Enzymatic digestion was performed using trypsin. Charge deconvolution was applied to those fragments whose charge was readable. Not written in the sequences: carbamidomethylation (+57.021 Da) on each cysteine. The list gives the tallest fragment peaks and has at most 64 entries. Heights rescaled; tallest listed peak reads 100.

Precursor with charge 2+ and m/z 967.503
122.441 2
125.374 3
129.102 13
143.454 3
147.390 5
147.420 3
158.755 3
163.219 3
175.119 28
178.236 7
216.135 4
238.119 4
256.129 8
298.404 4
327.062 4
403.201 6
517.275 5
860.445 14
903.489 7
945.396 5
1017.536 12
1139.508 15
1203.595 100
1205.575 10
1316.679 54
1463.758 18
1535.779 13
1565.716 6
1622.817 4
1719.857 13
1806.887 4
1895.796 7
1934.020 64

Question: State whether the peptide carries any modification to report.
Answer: None to report.

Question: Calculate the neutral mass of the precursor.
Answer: Multiplying (m/z − 1.00728) by 2 gives a neutral mass of 1932.991 Da.

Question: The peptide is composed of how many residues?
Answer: The peptide is 18 residues long.

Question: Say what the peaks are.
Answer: {"y(1)+": 175.12, "b(2)+": 216.14, "int(PSA-H2O)": 238.12, "int(PSA)": 256.13, "int(PSAF)": 403.20, "y(4)+": 517.28, "y(8)+": 903.49, "y(9)+": 1017.54, "y(11)+": 1203.60, "b(12)+": 1205.58, "y(12)+": 1316.68, "y(13)+": 1463.76}

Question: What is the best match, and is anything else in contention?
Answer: KSPSAFLGENSSLVNLDR
How sure: 99%
Other candidates: none